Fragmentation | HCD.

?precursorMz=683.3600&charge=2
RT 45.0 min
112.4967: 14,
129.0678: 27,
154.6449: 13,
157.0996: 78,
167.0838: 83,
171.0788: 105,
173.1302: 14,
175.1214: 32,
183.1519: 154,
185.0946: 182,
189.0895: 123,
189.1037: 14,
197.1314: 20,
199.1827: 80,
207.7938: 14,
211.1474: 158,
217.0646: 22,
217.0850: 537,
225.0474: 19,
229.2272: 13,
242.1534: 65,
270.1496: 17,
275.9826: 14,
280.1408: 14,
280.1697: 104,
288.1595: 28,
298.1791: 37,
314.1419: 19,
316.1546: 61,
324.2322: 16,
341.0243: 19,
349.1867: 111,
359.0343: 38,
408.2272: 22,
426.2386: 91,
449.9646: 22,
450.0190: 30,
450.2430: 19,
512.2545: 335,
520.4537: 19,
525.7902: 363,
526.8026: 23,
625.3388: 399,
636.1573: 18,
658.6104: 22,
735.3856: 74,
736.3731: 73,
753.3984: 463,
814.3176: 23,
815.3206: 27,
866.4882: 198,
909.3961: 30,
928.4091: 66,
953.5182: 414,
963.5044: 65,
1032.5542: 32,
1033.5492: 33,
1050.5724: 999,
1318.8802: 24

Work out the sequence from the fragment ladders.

A neutral mass of 1364.705 Da follows from the precursor at m/z 683.3600 with charge 2+.

y ladder (C-terminus first), start = water + proton (19.018):
y1 175.1214: +156.1036 = R
y3 349.1867: +174.0653 = a mass that would fit S + S
y4 512.2545: +163.0678 = Y
y5 625.3388: +113.0843 = L/I
y6 753.3984: +128.0596 = Q
y7 866.4882: +113.0898 = L/I
y8 953.5182: +87.0300 = S
y9 1050.5724: +97.0542 = P
Subtracting the last y ion from MH+: 315.14 = a gap consistent with E + W

b-ion ladder, read starting at the N-terminus, from a single proton (1.007):
b2 217.0850: +216.0777 = a gap consistent with D + T, or E + S
b3 316.1546: +99.0696 = V

That gives <216.0777>VPSLQLY<174.0653>R; these steps do not settle the rest. Read L as L or I.

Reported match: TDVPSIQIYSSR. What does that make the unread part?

- TD: calculated 216.075, observed 216.0777
- SS: calculated 174.064, observed 174.0653
Peptide mass: 1364.694 Da (calculated).

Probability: 99%
Peak annotations:
- internal PS-CO, 157.0996
- internal PS-H2O, 167.0838
- y1, 175.1214
- internal PS, 185.0946
- a2, 189.0895
- internal VP, 197.1314
- b2, 217.0850
- internal IQ, 242.1534
- internal PSI-H2O, 280.1697
- a3, 288.1595
- internal PSI, 298.1791
- b3, 316.1546
- y3, 349.1867
- internal PSIQ, 426.2386
- y4, 512.2545
- y9(2+), 525.7902
- y5, 625.3388
- y6-H2O, 735.3856
- y6-NH3, 736.3731
- y6, 753.3984
- y7, 866.4882
- y8, 953.5182
- y9-H2O, 1032.5542
- y9-NH3, 1033.5492
- y9, 1050.5724